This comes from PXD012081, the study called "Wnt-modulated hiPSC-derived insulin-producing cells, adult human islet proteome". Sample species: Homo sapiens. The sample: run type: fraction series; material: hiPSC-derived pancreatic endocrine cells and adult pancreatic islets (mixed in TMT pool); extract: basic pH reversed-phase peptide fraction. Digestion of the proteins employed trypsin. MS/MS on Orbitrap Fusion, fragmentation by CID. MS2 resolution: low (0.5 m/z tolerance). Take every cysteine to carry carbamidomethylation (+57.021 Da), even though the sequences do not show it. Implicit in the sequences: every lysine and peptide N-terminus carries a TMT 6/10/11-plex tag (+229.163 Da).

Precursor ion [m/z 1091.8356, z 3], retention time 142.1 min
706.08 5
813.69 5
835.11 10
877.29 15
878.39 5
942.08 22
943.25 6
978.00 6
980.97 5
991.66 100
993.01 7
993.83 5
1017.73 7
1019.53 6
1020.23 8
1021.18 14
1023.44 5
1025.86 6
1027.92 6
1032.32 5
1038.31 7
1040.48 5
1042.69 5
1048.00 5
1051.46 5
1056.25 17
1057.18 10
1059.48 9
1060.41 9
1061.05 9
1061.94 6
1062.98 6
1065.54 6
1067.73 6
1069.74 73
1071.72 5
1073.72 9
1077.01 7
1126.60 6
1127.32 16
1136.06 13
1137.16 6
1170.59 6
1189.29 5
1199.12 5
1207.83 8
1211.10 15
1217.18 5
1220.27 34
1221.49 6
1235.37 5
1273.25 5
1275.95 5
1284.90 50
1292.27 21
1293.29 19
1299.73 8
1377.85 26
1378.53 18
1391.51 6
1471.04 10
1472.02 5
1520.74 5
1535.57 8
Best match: EDMAALEKDYEEVGVDSVEGEGEEEG
P(correct): 99%
Modified residues: only the fixed ones; Monoisotopic mass: 3272.4808 Da; Share of listed intensity explained: 62%; Observed mass: 3272.485 Da; Termini: one end was not made by the enzyme
Marked peaks: 706.08 y7; 835.11 y8; 877.29 b11++; 942.08 b12++; 991.66 b13++; 1021.18 y10; 1060.41 b15-H2O++; 1069.74 b15++; 1127.32 b16++; 1136.06 y11; 1137.16 y11 M+1; 1170.59 b17++; 1211.10 b18-H2O++; 1220.27 b18++; 1235.37 y12; 1284.90 b19++; 1292.27 y13; 1293.29 y13 M+1; 1377.85 b21++; 1471.04 b23++